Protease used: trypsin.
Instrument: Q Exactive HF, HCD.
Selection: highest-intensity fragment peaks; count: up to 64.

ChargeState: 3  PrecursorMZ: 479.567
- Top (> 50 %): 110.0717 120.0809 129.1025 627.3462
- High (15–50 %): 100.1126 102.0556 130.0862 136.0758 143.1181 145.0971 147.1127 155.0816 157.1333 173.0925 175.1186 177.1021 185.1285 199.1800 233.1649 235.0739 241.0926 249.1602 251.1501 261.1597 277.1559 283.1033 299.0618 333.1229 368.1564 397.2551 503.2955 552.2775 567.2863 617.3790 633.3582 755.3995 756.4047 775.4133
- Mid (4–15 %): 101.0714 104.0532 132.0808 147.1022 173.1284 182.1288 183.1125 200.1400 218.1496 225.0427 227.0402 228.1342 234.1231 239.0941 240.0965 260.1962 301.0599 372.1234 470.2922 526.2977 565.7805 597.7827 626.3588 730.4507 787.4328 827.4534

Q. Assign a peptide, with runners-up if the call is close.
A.
1. M[Oxidation]SNFNSITEHLK, 0.99

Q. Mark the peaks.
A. imm F = 120.0809, y1-H2O = 129.1025, imm H = 110.0717, y5 = 627.3462, y1 = 147.1127, int TEH = 368.1564, y3 = 397.2551, y1-NH3 = 130.0862, imm E = 102.0556, b2 = 235.0739, y2 = 260.1962, imm M = 104.0532, y4 = 526.2977, y7 = 827.4534